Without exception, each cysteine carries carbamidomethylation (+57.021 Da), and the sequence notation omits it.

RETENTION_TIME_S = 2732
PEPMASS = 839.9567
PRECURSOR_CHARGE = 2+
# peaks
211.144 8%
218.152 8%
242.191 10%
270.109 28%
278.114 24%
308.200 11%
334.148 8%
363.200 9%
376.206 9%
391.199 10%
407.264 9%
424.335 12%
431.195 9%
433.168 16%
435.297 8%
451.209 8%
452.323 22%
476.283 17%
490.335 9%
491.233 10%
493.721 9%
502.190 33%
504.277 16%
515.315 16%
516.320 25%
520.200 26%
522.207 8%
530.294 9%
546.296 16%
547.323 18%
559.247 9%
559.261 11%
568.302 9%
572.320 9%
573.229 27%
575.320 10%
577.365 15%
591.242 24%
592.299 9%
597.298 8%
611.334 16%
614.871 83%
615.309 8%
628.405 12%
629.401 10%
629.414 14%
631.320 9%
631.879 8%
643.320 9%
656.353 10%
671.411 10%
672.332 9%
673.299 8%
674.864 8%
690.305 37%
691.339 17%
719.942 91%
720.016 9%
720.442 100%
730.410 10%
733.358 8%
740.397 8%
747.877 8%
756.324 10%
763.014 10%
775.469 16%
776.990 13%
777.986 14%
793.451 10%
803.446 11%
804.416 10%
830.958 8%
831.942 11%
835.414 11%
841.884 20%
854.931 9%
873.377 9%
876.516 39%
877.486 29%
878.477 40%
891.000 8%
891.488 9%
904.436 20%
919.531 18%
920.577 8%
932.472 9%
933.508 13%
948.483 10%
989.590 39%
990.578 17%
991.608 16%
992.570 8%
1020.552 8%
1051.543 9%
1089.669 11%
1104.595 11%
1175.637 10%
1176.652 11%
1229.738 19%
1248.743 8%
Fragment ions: 218.152 y2, 516.320 y5, 730.410 y7, 877.486 y8, 990.578 y9, 1104.595 y10, 1175.637 y11, 278.114 b3, 391.199 b4, 504.277 b5, 575.320 b6, 672.332 b7-NH3, 932.472 b9-NH3, 547.323 a6, 830.958 precursor-H2O++
Peptide: GYGLIANIFVDAINAK (highly likely, 90%)
Mods: none; Mass error: -6.0 ppm; Cleavages seen: 9 of 15; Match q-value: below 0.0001; Neutral mass: 1677.899 Da

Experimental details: The biological source of the sample is Flavobacterium sp. F52. Cultures harvested at mid-late growth, lysed by boiling in LDS buffer, single SDS-PAGE gel band excised, reduced/alkylated, trypsin digested; nanoLC-ESI-MS/MS on Orbitrap Fusion, 60 min gradient, 25 cm column; MaxQuant LFQ. Conditions of this sample: strain: DSM2064 (UW101); material: whole cells; medium: minimal A medium with xyloglucan. The proteins had been digested by trypsin. For these measurements the instrument was Orbitrap Fusion.